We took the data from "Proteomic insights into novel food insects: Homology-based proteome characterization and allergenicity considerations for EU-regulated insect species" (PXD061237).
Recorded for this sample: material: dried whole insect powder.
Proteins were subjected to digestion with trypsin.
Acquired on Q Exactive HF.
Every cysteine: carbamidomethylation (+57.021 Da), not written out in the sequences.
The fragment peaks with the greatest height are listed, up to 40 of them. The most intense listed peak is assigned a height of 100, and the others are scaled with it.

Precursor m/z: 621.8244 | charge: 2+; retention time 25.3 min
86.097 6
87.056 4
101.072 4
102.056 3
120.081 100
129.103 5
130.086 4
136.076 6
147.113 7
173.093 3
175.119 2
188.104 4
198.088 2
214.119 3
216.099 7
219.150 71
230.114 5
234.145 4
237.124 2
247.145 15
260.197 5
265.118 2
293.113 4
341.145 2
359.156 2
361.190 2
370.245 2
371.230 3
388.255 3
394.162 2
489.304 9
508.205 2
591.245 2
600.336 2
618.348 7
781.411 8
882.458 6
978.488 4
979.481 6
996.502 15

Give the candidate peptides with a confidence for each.
FVNTYETQLK
ID confidence: 99%
Alternative assignments: nothing close

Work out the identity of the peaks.
y1 = 147.113, y2 = 260.197, y3 = 388.255, y4 = 489.304, y5 = 618.348, y6 = 781.411, y7 = 882.458, y8 = 996.502, b2 = 247.145, b3 = 361.190, y1-H2O = 129.103, y1-NH3 = 130.086, y3-H2O = 370.245, y3-NH3 = 371.230, y5-H2O = 600.336, y8-H2O = 978.488, y8-NH3 = 979.481, a2 = 219.150, NT-CO internal = 188.104, NT-H2O internal = 198.088, VN internal = 214.119, NT internal = 216.099, TQ internal = 230.114, TY-CO internal = 237.124, TY internal = 265.118, YE internal = 293.113, ETQ-H2O internal = 341.145, ETQ internal = 359.156, TYE internal = 394.162, NTYE internal = 508.205, immonium L/I = 86.097, immonium N = 87.056, immonium Q = 101.072, immonium E = 102.056, immonium F = 120.081, immonium Y = 136.076

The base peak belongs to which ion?
Identity of m/z 120.081: immonium F - the immonium ion of phenylalanine.

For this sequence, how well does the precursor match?
Calculated m/z: 621.8219; error: +4.1 ppm.

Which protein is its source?
Apolipophorins (Q9U943, Locusta migratoria), residues 2497 to 2506.